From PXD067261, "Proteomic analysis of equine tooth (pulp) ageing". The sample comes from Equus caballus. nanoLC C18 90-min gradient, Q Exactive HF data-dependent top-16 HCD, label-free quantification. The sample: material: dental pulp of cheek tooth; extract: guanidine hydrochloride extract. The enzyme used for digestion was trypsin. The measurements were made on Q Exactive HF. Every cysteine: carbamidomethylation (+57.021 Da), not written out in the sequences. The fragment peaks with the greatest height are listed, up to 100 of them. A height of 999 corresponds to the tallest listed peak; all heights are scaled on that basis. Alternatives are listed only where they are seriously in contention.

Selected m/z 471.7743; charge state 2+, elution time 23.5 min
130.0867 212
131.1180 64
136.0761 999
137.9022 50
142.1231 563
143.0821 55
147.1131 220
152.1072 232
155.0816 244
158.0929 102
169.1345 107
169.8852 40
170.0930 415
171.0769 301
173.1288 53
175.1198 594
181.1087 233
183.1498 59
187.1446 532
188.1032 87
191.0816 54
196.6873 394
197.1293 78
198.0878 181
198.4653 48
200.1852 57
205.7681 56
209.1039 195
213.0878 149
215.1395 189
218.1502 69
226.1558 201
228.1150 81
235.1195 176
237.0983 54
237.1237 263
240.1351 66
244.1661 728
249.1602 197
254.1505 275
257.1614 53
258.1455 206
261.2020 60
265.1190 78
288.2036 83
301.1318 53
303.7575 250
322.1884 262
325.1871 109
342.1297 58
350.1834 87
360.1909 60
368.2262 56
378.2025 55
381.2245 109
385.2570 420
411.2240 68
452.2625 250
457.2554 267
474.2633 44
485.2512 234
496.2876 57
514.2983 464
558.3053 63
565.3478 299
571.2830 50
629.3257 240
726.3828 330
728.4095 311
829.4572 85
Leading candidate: LTYIAHPK
Estimated probability: 99%
Matched intensity: 36%
Cleavages seen: 7 of 7
Organism: Equus caballus
Observed mass: 941.534 Da
Peak identities: 130.09 y1-NH3 | 136.08 imm(Y) | 147.11 y1 | 187.14 a2 | 197.13 b2-H2O | 215.14 b2 | 226.16 y2-H2O | 244.17 y2 | 322.19 internal-IAH | 360.19 b3-H2O | 378.20 b3 | 381.22 y3 | 452.26 y4 | 485.25 internal-YIAH | 565.35 y5 | 728.41 y6 | 829.46 y7